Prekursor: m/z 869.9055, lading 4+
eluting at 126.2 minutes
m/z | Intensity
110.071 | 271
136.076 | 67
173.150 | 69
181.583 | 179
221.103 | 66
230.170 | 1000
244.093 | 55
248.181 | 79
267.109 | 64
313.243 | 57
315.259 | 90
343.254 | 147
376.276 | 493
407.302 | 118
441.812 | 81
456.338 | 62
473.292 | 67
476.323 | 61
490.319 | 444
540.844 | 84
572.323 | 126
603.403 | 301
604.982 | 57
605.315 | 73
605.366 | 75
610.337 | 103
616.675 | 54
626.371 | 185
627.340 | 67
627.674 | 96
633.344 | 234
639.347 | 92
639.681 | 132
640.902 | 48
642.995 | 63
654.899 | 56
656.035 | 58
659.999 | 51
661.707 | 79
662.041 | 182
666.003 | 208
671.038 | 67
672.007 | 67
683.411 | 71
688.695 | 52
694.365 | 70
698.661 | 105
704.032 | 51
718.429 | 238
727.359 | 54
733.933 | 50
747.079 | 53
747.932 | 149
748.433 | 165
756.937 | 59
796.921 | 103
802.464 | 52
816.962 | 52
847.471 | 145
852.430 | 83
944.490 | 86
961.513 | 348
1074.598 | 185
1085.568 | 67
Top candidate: [+229.1629]-ILK[+229.1629]S[+79.9663]S[+79.9663]EEVGEHT[+79.9663]NS[+79.9663]IINEDINK[+229.1629]
Certainty: probable, 95%
Modified residues: a TMT 6/10/11-plex tag on the N-terminus, a TMT 6/10/11-plex tag on K3, phosphorylation on S4, phosphorylation on S5, phosphorylation on T12, phosphorylation on S14 and a TMT 6/10/11-plex tag on K22 | Error: -0.2 ppm | Intensity explained: 51% | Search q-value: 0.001 | Precursor neutral mass: 3475.593 Da | Order not fixed by the main ion series: S4-I15
Marked peaks: {"cleaved tag": 230.17, "y1": 376.28, "y2": 490.32, "y6": 961.51, "y3": 603.40, "imm(H)": 110.07, "y4": 718.43, "y7": 1074.60, "b1": 343.25, "y5": 847.47, "b3(2+)": 407.30, "b10-98(2+)": 796.92, "a1": 315.26, "y6-17": 944.49, "b4-98(2+)": 441.81, "y2-17": 473.29, "b2": 456.34}

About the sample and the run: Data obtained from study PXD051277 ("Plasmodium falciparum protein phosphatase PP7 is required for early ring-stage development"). Material from Plasmodium falciparum 3D7 was analysed. Sample conditions: strain: 3D7 DiCre PP7-HA:loxP; material: schizonts (saponin-lysed parasite pellet); medium: RPMI 1640 with Albumax II in human erythrocytes; extract: SMOAC phosphopeptide enrichment, basic reversed-phase fractionation; tmt channels: vehicle (DMSO) vs rapamycin-induced PP7 disruption, 5 each; fraction: fraction 4. Digested with trypsin. Measured on Orbitrap Eclipse (HCD).